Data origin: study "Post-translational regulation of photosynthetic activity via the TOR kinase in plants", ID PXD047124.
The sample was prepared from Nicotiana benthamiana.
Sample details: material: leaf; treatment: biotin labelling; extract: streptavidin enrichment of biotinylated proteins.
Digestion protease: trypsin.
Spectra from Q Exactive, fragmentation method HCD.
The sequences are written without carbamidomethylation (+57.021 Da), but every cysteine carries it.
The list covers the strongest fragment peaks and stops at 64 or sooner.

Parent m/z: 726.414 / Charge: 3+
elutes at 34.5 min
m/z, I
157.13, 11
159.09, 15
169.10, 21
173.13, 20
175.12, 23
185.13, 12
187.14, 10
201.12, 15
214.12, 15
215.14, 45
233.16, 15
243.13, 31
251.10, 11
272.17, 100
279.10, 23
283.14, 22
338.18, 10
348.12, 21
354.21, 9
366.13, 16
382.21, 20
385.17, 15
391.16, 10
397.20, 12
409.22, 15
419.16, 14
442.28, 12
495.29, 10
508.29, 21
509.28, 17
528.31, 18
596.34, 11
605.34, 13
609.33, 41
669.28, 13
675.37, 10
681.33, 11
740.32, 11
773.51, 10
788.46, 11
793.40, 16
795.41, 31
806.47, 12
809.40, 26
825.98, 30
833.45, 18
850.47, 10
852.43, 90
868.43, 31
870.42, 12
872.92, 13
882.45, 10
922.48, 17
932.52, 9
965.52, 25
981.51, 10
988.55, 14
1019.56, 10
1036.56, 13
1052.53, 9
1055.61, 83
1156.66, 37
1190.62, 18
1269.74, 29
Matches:
1) ELVNAPANVLTPAVLAEEAKK (probable)
Modifications: none; Formula: C97H165N25O31; Calculated mass: 2176.2103 Da; Share of listed intensity explained: 29%; Bonds covered: 7 of 20; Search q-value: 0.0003; Observed mass: 2176.220 Da; Residues whose order the peaks leave open: E1-L2, V3-A5, P6-V9, P12-V14, A16-K21
Peak identities: 675.37: y6; 338.18: y6^2; 788.46: y7 +L; 1055.61: y10 +PAV; 528.31: y10^2; 1156.66: y11 +T; 1269.74: y12 +L; 825.98: y16^2; 243.13: b2 +EL; 509.28: b5-18; 215.14: a2; 283.14: internal NAP; 382.21: internal VNAP; 495.29: internal PANVL; 596.34: internal PANVLT
Apparently also in the isolation window: FLGNSVEVYPLGR (2+), giving 175.12: y1; 442.28: y4; 605.34: y5; 833.45: y7; 932.52: y8; 1190.62: y11